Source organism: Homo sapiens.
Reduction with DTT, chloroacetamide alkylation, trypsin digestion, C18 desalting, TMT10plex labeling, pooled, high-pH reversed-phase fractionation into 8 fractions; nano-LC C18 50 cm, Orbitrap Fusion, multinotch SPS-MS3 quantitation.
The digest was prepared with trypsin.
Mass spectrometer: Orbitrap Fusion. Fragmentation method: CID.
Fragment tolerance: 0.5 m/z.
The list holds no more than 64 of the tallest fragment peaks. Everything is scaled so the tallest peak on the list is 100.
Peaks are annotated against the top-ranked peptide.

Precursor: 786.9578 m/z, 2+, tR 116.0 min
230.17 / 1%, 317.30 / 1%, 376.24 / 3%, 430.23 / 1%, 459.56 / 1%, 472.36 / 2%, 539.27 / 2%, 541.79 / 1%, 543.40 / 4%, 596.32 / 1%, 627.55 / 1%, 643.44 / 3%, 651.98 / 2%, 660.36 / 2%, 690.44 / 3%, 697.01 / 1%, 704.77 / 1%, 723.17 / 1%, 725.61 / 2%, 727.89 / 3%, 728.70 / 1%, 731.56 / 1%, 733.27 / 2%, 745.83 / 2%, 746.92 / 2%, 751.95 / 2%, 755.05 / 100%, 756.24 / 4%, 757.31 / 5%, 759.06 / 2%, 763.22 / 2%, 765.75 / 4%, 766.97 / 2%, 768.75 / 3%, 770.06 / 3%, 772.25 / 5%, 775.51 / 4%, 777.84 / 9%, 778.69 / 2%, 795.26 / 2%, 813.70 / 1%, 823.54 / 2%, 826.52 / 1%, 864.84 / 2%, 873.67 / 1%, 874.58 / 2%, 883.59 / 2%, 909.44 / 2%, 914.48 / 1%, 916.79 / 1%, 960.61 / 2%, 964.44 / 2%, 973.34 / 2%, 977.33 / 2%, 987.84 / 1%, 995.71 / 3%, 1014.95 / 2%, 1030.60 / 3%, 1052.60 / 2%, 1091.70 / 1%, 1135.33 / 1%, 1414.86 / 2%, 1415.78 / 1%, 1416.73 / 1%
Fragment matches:
  376.24 y1+
  883.59 y6+
  1030.60 y7+
  543.40 b3+
  690.44 b4+
  777.84 precursor-H2O++
Peptide candidates:
#1 (+229.16)-SLLM(+15.99)VTSGYK(+229.16) | 90%
Elemental formula: C65[13C]8H123N13[15N]2O20S; Theoretical neutral mass: 1571.8999 Da; Precursor mass error: +0.8 ppm; Bonds covered: 3 of 9; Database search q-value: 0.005; From protein: Protein EFR3 homolog A (EFR3A, Q14156); Residues: 439-448; Order taken from the database: S1-L3, V5-Y9